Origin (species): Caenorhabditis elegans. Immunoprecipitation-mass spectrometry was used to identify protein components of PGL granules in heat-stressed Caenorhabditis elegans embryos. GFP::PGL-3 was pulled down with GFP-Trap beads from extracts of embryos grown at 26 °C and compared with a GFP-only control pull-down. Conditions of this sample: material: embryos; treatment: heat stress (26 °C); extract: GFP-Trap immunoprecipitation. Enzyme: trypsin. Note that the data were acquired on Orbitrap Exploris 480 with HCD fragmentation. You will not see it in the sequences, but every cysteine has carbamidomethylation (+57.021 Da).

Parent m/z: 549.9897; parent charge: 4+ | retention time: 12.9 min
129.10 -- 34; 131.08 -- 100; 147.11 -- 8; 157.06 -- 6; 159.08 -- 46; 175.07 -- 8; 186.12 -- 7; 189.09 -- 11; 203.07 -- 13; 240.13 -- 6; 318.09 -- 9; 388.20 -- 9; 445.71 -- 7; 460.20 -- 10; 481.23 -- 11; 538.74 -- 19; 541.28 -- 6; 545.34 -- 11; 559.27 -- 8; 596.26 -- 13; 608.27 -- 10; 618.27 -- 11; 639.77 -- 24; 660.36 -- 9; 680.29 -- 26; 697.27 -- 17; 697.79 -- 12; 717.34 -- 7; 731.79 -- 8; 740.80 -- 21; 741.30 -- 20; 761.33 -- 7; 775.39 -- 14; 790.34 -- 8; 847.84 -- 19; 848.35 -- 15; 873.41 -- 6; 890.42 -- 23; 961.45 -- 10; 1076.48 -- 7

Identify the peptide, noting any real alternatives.
SASEKDVSDSDDADDDERLK (confidence 0.99)

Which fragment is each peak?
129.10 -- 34 y1-H2O; 131.08 -- 100 a2; 147.11 -- 8 y1; 157.06 -- 6 ?; 159.08 -- 46 b2; 175.07 -- 8 internal SD-CO; 186.12 -- 7 ?; 189.09 -- 11 ?; 203.07 -- 13 internal SD; 240.13 -- 6 ?; 318.09 -- 9 internal DSD; 388.20 -- 9 y6^2; 445.71 -- 7 y7^2; 460.20 -- 10 b9^2; 481.23 -- 11 y8^2; 538.74 -- 19 y9^2; 541.28 -- 6 ?; 545.34 -- 11 y4; 559.27 -- 8 ?; 596.26 -- 13 y10^2; 608.27 -- 10 y16^3; 618.27 -- 11 b6; 639.77 -- 24 y11^2; 660.36 -- 9 y5; 680.29 -- 26 y18^3; 697.27 -- 17 ?; 697.79 -- 12 ?; 717.34 -- 7 b7; 731.79 -- 8 y13-H2O^2; 740.80 -- 21 y13^2; 741.30 -- 20 ?; 761.33 -- 7 ?; 775.39 -- 14 y6; 790.34 -- 8 y14^2; 847.84 -- 19 ?; 848.35 -- 15 ?; 873.41 -- 6 ?; 890.42 -- 23 y7; 961.45 -- 10 y8; 1076.48 -- 7 y9

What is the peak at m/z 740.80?
Assignment for m/z 740.80: y13^2, i.e. the last 13 residues (SDSDDADDDERLK), charge 2+.